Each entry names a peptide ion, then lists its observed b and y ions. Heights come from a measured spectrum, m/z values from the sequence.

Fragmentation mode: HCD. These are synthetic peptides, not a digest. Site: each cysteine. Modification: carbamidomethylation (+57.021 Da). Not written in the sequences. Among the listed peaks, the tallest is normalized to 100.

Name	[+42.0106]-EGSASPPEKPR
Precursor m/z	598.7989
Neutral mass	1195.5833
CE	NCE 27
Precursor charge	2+
       m/z height [%]        ion
   175.119          1         y1
   229.082          7         b2
   272.172         10         y2
   313.685          2       y5^2
   316.114         18         b3
   362.211         69       y6^2
   387.151         28         b4
   400.267          9         y3
   405.727         25       y7^2
   441.246          8       y8^2
   474.183         19         b5
   484.762         10       y9^2
   513.272         44      y10^2
   529.309          1         y4
   626.362         16         y5
   723.415        100         y6
   810.447         43         y7
   881.484         18         y8
   968.516          2         y9
  1025.537          7        y10

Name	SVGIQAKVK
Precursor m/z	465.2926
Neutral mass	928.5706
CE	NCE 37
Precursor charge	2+
       m/z height [%]        ion
   147.113         26         y1
   187.108        100         b2
   244.129         70         b3
   246.181         32         y2
   287.190          5       y5^2
   343.732          5       y6^2
   357.213          2         b4
   372.242         11       y7^2
   374.276         37         y3
   421.777          4       y8^2
   445.313         46         y4
   573.372         43         y5
   686.456          9         y6
   743.477         91         y7

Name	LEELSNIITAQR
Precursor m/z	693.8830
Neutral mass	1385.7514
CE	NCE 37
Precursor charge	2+
       m/z height [%]        ion
   175.119         26         y1
   243.134         97         b2
   303.178          8         y2
   372.177         43         b3
   374.215         15         y3
   475.262         50         y4
   485.261          3         b4
   588.346         76         y5
   686.336          3         b6
   701.430         29         y6
   799.420          3         b7
   815.473         37         y7
   902.505        100         y8
  1015.589         38         y9
  1144.632         40        y10
  1273.675          7        y11

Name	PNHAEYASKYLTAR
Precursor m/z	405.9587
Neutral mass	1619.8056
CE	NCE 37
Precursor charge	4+
       m/z height [%]        ion
   175.085         12       b3^2
   175.119         62         y1
   210.603          5       b4^2
   212.103          9         b2
   246.156         23         y2
   251.154          2       y6^3
   275.124         11       b5^2
   347.204         93         y3
   349.162         51         b3
   356.656          5       b6^2
   376.227          4       y6^2
   419.743          3       y7^2
   420.199         20         b4
   455.261          3       y8^2
   460.288        100         y4
   536.793          1       y9^2
   549.242         25         b5
   623.351         86         y5
   712.305          9         b6
   751.446          9         y6
   783.342          5         b7
   838.478         12         y7
   870.374          2         b8
   909.515          5         y8

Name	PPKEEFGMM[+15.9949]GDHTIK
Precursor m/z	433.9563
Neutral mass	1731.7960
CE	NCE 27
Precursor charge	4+
       m/z height [%]        ion
   147.113         39         y1
   249.655         14       y4^2
   260.197         10         y2
   291.150          4       b5^2
   323.208          4         b3
   335.680          4       y6^2
   361.245         12         y3
   364.684         13       b6^2
   384.844          4      y10^3
   393.195         10       b7^2
   409.197         19       y7^2
   458.194          8      b12^3
   458.715         10       b8^2
   474.717         17       y8^2
   491.876          9      b13^3
   498.303         12         y4
   503.228         48       y9^2
   513.571          3      y13^3
   545.922        100      y14^3
   576.762         22      y10^2
   581.293         17         b5
   613.330          4         y5
   618.257          4      b11^2
   641.284          5      y11^2
   670.352         38         y6
   686.787         10      b12^2
   705.805         14      y12^2
   737.310          4      b13^2
   769.853          4      y13^2
   785.383          3         b7
   817.387         19         y7
   818.379          8      y14^2
  1005.449          4         y9

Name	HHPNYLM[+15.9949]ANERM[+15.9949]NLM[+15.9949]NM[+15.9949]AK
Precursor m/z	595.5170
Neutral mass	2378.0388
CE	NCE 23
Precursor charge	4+
       m/z height [%]        ion
   243.614          4       b4^2
   275.125         16         b2
   325.146         36       b5^2
   370.177          2       y6^2
   381.688         36       b6^2
   455.205         48       b7^2
   479.228          4         y4
   486.221         10         b4
   490.724         10       b8^2
   490.888          4      y12^3
   539.900         10      y13^3
   547.573          6      b13^3
   547.745          4       b9^2
   577.595         14      y14^3
   578.767          6       y9^2
   585.268          6      b14^3
   626.264         10         y5
   631.949          4      y15^3
   643.289          6      y10^2
   649.284         48         b5
   700.310         22      y11^2
   702.314         16      y17^3
   735.829         62      y12^2
   762.368         16         b6
   809.346        100      y13^2
   820.856          8      b13^2
   865.888         12      y14^2

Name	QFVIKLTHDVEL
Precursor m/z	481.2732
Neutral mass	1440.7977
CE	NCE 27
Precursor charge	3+
       m/z height [%]        ion
   132.102        100         y1
   261.145          8         y2
   276.134         12         b2
   375.203         10         b3
   477.766          7       y8^2
   534.308         14       y9^2
   541.803         13       b9^2
   583.843         13      y10^2
   591.338         10      b10^2
   655.859         21      b11^2
   657.377          7      y11^2
   954.525          5         y8

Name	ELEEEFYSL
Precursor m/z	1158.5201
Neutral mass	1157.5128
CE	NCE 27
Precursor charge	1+
       m/z height [%]        ion
   219.134         15         y2
   243.134         32         b2
   372.177         56         b3
   382.197          9         y3
   501.219         70         b4
   630.262        100         b5
   777.330         75         b6
   940.393         23         b7

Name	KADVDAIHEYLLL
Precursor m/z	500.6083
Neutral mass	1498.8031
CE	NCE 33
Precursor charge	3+
       m/z height [%]        ion
   132.102         55         y1
   200.139          2         b2
   245.186         10         y2
   315.166          3         b3
   414.235          1         b4
   425.725         25       b8^2
   490.246        100       b9^2
   529.262          2         b5
   571.777         71      b10^2
   600.299          1         b6
   628.320         18      b11^2
   684.862          1      b12^2
   713.383          6         b7
   850.442          3         b8
   979.484          2         b9
  1142.548          1        b10

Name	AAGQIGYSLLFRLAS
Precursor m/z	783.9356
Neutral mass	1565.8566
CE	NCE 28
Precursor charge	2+
       m/z height [%]        ion
   143.081         19         b2
   177.087          2         y2
   200.103          6         b3
   290.171          2         y3
   328.162         76         b4
   441.246         36         b5
   446.272         22         y4
   498.267          8         b6
   593.341         27         y5
   620.358          2      y11^2
   639.354         13      b12^2
   661.330          8         b7
   684.388          2      y12^2
   695.896          7      b13^2
   706.425         21         y6
   712.898          1      y13^2
   731.414          5      b14^2
   748.362          2         b8
   819.509         13         y7
   861.446          3         b9
   906.541         37         y8
   974.531          3        b10
  1069.604         19         y9
  1121.599          1        b11
  1126.625        100        y10
  1239.710         33        y11
  1277.700          3        b12
  1424.790          3        y13

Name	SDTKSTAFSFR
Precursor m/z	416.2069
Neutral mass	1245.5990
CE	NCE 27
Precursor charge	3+
       m/z height [%]        ion
   175.119         15         y1
   203.066         17         b2
   205.113          3       y3^2
   278.648         11       y4^2
   304.114          2         b3
   322.187         19         y2
   409.219        100         y3
   432.209          2         b4
   472.253          6       y8^2
   519.241          3         b5
   522.777         13       y9^2
   556.288         71         y4
   580.291          8      y10^2
   620.289          9         b6
   627.325         12         y5
   691.326         17         b7
   728.373          8         y6
   815.405         26         y7

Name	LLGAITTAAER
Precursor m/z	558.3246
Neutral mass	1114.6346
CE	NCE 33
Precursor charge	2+
       m/z height [%]        ion
   175.119          5         y1
   227.175         17         b2
   284.197         16         b3
   355.234         14         b4
   375.199          3         y3
   446.236          6         y4
   547.283         11         y5
   648.331         46         y6
   761.415         29         y7
   832.452          9         y8
   889.474        100         y9
  1002.558          7        y10

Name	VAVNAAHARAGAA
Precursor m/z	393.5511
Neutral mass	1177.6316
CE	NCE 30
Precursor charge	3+
       m/z height [%]        ion
   161.092          5         y2
   171.113         57         b2
   270.181          2         b3
   289.151          2         y4
   327.178         53       y7^2
   362.696         27       y8^2
   398.215         33       y9^2
   445.252         19         y5
   455.236         90      y10^2
   504.770         64      y11^2
   516.289         65         y6
   540.289         67      y12^2
   653.348        100         y7
   724.385         73         y8
   795.422         48         y9
   909.465         49        y10

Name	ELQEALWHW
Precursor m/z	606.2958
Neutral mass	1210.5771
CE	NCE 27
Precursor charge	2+
       m/z height [%]        ion
   205.097        100         y1
   243.134         29         b2
   342.156         29         y2
   485.233         15       y7^2
   528.235         32         y3
   641.319         27         y4
   712.357         52         y5
   841.399         52         y6
   969.458         25         y7